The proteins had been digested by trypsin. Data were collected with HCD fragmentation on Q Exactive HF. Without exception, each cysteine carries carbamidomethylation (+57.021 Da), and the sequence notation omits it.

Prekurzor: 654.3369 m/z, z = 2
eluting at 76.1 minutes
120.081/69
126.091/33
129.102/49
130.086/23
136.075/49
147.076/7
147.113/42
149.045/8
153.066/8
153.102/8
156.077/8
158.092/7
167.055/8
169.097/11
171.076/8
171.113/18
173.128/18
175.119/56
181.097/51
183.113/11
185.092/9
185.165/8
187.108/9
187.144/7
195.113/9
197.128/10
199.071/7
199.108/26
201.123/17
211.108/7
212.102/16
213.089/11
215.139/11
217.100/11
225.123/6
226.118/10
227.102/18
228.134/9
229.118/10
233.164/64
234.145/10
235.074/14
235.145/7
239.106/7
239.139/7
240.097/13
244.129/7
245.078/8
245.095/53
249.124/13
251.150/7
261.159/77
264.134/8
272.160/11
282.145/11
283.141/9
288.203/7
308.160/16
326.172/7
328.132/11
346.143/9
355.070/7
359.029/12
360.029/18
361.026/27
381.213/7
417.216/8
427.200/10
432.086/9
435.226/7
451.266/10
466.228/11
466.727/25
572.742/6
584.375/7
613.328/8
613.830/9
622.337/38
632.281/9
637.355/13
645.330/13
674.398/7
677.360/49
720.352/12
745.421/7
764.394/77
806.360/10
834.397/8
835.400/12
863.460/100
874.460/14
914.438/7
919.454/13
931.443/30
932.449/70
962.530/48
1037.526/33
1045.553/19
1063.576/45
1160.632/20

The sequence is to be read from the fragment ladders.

Precursor m/z 654.3369 at 2+ works out to 1306.659 Da neutral mass.

y series, C-terminal end first, starting from the mass of water plus a proton (19.018):
y1 175.119: +156.101 = R
y3 451.266: +276.147 = a gap that fits L/I + Y (order open)
y5 677.360: +226.094 = a gap that fits E + P (order open)
y6 764.394: +87.034 = S
y7 863.460: +99.066 = V
y8 962.530: +99.070 = V
y9 1063.576: +101.046 = T
y10 1160.632: +97.056 = P
Remainder from the last y ion to MH+: 147.03 = M(+15.99)

b ions read from the N-terminal end; the starting point is a proton (1.007):
b2 245.095: +244.088 = a gap that fits D + E, or M(+15.99) + P (order open)
b3 346.143: +101.048 = T

So far the sequence reads M[Oxidation]PTVVS[226.094 Da][276.147 Da]R, with masses in place of the unread parts.

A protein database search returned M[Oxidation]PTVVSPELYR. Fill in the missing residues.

226.094 Da is PE, whose residues add up to 226.095.
276.147 Da is LY, whose residues add up to 276.147.
The whole peptide comes to 1306.659 Da, against 1306.659 measured.

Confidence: 99%
Fragment matches: y1 = 175.119 | y3 = 451.266 | y5 = 677.360 | y6 = 764.394 | y7 = 863.460 | y8 = 962.530 | y9 = 1063.576 | y10 = 1160.632 | b2 = 245.095 | b3 = 346.143 | y1-NH3 = 158.092 | b2-CH4SO = 181.097 | b3-CH4SO = 282.145 | b3-H2O = 328.132 | b4-CH4SO = 381.213 | b4-H2O = 427.200 | a2 = 217.100 | p-CH4SO++ = 622.337 | p-H2O++ = 645.330 | Imm-Y = 136.075